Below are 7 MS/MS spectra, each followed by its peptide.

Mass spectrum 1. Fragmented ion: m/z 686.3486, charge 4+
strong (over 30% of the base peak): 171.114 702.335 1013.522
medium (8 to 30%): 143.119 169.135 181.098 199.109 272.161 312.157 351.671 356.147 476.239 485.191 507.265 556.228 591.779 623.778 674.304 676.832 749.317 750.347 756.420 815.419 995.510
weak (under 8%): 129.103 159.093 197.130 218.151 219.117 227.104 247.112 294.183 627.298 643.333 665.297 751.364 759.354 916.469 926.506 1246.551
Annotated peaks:
218.151 y2
476.239 y4
702.335 y6
351.671 y6++
815.419 y7
916.469 y8
1013.522 y9
507.265 y9++
171.114 b2
272.161 b3
759.354 b14++
129.103 y1-H2O
995.510 y9-H2O
627.298 b12-H2O++
676.832 b13-H2O++
750.347 b14-H2O++
143.119 a2
169.135 PV-CO internal
181.098 TP-H2O internal
197.130 PV internal
199.109 TP internal
219.117 VM[+15.9949]-CO internal
227.104 PE internal
247.112 VM[+15.9949] internal
312.157 PVD internal
356.147 PEE internal
485.191 PEEE internal
556.228 PEEEA internal
159.093 imm(W)
Putative IDs: {"VATPVDWKDGDSVM[+15.9949]VLPTIPEEEAK": 0.90}
Share of listed intensity explained: 84%

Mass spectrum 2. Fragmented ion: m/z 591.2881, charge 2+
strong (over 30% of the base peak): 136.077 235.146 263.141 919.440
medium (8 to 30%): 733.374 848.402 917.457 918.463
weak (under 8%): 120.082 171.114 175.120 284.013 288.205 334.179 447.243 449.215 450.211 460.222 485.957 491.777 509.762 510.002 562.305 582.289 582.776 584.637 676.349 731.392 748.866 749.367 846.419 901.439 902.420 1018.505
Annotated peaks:
175.120 y1
288.205 y2
676.349 y5
733.374 y6
848.402 y7
919.440 y8
460.222 y8++
1018.505 y9
509.762 y9++
263.141 b2
334.179 b3
902.420 y8-NH3
235.146 a2
582.289 precursor-H2O++
582.776 precursor-NH3++
171.114 VA internal
136.077 imm(Y)
Putative IDs: {"YVADGN[+0.9840]LC[+57.0215]LR": 0.99}
Share of listed intensity explained: 81%

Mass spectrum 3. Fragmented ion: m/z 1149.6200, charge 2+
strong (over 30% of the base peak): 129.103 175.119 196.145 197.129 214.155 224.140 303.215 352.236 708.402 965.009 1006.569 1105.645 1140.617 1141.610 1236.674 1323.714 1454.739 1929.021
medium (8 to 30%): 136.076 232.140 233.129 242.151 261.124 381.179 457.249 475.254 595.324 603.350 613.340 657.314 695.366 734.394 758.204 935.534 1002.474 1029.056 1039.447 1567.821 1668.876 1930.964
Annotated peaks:
175.119 y1
303.215 y2
595.324 y4
708.402 y5
935.534 y7
1006.569 y8
1105.645 y9
1236.674 y10
1323.714 y11
1454.739 y12
1567.821 y13
1668.876 y14
1929.021 y16
965.009 y16++
1029.056 y17++
242.151 b2
224.140 b2-H2O
352.236 b3-H2O
613.340 b5-NH3
214.155 a2
1140.617 precursor-H2O++
233.129 PY-CO internal
261.124 PY internal
475.254 PYTL internal
136.076 imm(Y)
Putative IDs: {"QIKPYTLMSMVANLLYEKR": 0.99}
Share of listed intensity explained: 68%

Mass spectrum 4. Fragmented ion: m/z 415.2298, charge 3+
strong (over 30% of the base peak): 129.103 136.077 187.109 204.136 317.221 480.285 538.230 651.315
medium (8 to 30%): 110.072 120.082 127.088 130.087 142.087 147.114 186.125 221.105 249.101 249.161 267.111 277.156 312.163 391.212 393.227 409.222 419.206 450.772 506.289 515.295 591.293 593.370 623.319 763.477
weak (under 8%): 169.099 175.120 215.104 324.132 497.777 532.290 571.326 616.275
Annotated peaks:
147.114 y1
204.136 y2
317.221 y3
480.285 y4
593.370 y5
763.477 y7
450.772 y8++
515.295 y9++
215.104 b2
538.230 b5
651.315 b6
129.103 y1-H2O
130.087 y1-NH3
186.125 y2-H2O
506.289 y9-H2O++
187.109 a2
623.319 a6
249.101 EH-H2O internal
249.161 IY-CO internal
267.111 EH internal
277.156 IY internal
324.132 EHG internal
110.072 imm(H)
136.077 imm(Y)
Putative IDs: {"N[+0.9840]VEHGIIYIGK": 0.99}
Share of listed intensity explained: 81%

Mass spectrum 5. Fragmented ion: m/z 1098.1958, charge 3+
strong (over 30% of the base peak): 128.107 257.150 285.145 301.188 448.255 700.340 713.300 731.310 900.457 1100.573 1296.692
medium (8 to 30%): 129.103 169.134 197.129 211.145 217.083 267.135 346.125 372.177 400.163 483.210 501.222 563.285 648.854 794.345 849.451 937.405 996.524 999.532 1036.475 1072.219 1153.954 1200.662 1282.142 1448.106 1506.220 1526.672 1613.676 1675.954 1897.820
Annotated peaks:
301.188 y3
448.255 y4
563.285 y5
700.340 y6
900.457 y8
999.532 y9
1100.573 y10
1296.692 y12
648.854 y12++
285.145 b2
372.177 b3
501.222 b4
731.310 b6
1526.672 b13
1897.820 b17
129.103 y1-H2O
267.135 b2-H2O
483.210 b4-H2O
713.300 b6-H2O
128.107 a1
257.150 a2
169.134 VP-CO internal
197.129 VP internal
217.083 ES internal
346.125 ESE internal
400.163 HDF internal
Putative IDs: {"[+42.0106]-LESEETMVLEAHDAQGDVPVTVTVHDFPGK": 0.90}
Share of listed intensity explained: 77%

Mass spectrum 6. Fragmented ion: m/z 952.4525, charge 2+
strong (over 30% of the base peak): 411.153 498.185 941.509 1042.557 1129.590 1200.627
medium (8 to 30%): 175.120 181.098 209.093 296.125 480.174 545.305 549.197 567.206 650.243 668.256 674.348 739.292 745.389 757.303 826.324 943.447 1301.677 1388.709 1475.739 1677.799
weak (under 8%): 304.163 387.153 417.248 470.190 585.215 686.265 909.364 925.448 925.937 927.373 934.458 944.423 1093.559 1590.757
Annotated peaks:
175.120 y1
304.163 y2
417.248 y3
545.305 y4
674.348 y5
745.389 y6
941.509 y8
1042.557 y9
1129.590 y10
1200.627 y11
1301.677 y12
1388.709 y13
1475.739 y14
1590.757 y15
1677.799 y16
209.093 b2-H2O
296.125 b3-H2O
411.153 b4-H2O
498.185 b5-H2O
585.215 b6-H2O
686.265 b7-H2O
757.303 b8-H2O
943.447 precursor-H2O++
387.153 PSDS internal
Putative IDs: {"[+42.0106]-SPSDSSTASTPVAEQIER": 0.99}
Share of listed intensity explained: 73%

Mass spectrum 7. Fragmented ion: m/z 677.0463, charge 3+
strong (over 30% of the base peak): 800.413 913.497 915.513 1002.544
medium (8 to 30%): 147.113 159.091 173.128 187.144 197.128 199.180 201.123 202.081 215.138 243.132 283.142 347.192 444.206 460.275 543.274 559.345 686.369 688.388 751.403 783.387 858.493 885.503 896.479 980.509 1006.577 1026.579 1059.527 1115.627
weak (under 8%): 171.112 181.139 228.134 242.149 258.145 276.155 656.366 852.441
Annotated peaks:
147.113 y1
276.155 y2
347.192 y3
460.275 y4
559.345 y5
688.388 y6
858.493 y8
915.513 y9
1002.544 y10
1115.627 y11
686.369 b6
800.413 b7
913.497 b8
1026.579 b9
258.145 y2-H2O
783.387 b7-NH3
885.503 a8
171.112 GL internal
173.128 LS-CO internal
201.123 LS internal
202.081 SGG internal
215.138 LE-CO internal
228.134 NI internal
243.132 LE internal
Putative IDs: {"KLELSDNIISGGLEVLAEK picked at isotope +1": 0.90}
Share of listed intensity explained: 78%

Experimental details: This one is from Homo sapiens. The sample was digested using trypsin. Fragmentation | HCD.